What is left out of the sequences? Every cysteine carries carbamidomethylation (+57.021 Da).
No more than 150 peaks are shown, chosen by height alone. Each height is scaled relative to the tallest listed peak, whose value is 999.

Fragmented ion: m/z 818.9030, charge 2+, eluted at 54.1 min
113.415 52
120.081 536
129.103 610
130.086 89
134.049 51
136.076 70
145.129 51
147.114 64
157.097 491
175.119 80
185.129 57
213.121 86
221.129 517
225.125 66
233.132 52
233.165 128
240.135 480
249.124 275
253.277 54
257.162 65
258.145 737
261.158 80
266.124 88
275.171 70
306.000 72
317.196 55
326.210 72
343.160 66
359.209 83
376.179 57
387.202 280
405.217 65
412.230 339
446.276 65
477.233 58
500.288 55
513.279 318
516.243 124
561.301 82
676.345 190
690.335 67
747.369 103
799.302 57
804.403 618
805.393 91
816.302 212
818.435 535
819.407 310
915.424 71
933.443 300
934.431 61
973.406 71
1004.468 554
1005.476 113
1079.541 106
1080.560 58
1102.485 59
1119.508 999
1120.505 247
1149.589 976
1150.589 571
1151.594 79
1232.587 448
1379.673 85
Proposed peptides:
1. GVTFLDAEGAYTHQK: 99%
Modifications: none; Chemical formula: C73H109N19O24; Calculated mass: 1635.7893 Da; Share of listed intensity explained: 68%; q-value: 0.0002; Protein: Membrane protein (CD630_14410, Q18BW1); Location: 227-241; Species: Clostridioides difficile
Peak labels:
ion	m/z
y10	1119.508
b3	258.145
y7	804.403
a2	129.103
y9	1004.468
Imm-F	120.081
internal-TF-CO	221.129
b2	157.097
b3-H2O	240.135
y11	1232.587
y3	412.230
y4	513.279
y8	933.443
b4-H2O	387.202
internal-TF	249.124
y10 isotope	1120.505
y5	676.345
internal-FL-CO	233.165
y9 isotope	1005.476
y6	747.369
y1-NH3	130.086
internal-HQ	266.124
y12	1379.673
internal-FL	261.158
y8-H2O	915.424
Imm-Y	136.076
y2	275.171
y12++	690.335
b4	405.217
y2-H2O	257.162
y1	147.114
y10-NH3	1102.485
internal-TFLD	477.233
b5-H2O	500.288

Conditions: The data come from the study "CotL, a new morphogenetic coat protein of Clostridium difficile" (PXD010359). The sample was sourced from Clostridioides difficile 630. Spore protein pellets in 8 M urea/100 mM NH4HCO3, sonicated, reduced (TCEP), alkylated (iodoacetamide), digested with Lys-C then trypsin, C18 desalted; nLC-1000 coupled to Q Exactive HF, DDA. Sample conditions: strain: 630; material: spores; extract: total spore proteins, urea 8 M. Proteins were proteolysed with trypsin. Recorded with HCD fragmentation (instrument: Q Exactive HF).